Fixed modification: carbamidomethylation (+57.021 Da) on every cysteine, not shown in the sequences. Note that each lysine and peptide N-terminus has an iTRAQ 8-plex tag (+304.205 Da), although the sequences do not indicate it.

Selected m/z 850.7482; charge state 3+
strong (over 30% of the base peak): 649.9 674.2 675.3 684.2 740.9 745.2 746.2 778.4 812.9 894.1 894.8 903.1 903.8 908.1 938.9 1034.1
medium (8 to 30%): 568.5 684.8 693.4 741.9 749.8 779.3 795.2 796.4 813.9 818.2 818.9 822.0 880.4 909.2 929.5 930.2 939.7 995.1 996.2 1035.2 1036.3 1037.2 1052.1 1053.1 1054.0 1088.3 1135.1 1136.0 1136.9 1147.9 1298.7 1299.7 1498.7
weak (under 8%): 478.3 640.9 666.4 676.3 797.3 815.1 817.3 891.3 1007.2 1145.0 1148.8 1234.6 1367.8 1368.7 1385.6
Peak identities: y4 at 478.3 | b8²⁺ at 649.9 | b3 at 666.4 | y6 at 674.2 | y6 13C at 675.3 | b9²⁺ at 693.4 | b10-H2O²⁺ at 740.9 | y7 at 745.2 | y7 13C at 746.2 | b10²⁺ at 749.8 | b11²⁺ at 778.4 | b4 at 795.2 | b4 13C at 796.4 | b12-H2O²⁺ at 812.9 | b12²⁺ at 822.0 | y8-NH3 at 891.3 | b13²⁺ at 903.8 | y8 at 908.1 | y8 13C at 909.2 | b14²⁺ at 938.9 | y9 at 995.1 | y9 13C at 996.2 | b18-H2O²⁺ at 1136.0 | b18²⁺ at 1145.0 | y12-H2O at 1234.6 | b8 at 1298.7 | b8 13C at 1299.7 | b9 at 1385.6 | b10 at 1498.7
Sequence: TLM[Oxidation]EPDQYSLGSYAPVSESR, 0.99
PTMs: oxidation on M3
Elemental formula: C103[13C]7H172N27[15N]O39S
Monoisotopic mass: 2549.2262 Da
Mass error: -1.4 ppm
Bonds covered: 11 of 19
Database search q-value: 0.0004
Measured neutral mass: 2549.223 Da
Order taken from the database: T1-M3, P5-Y8, P15-V16, S17-E18, S19-R20

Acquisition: The sample is from Rattus rattus. Sample conditions: material: INS-1E insulinoma cells; strain: INS-1E. Proteolysis: trypsin. Note that the data were acquired on LTQ Orbitrap Velos with CID fragmentation. Fragment tolerance: 0.5 m/z.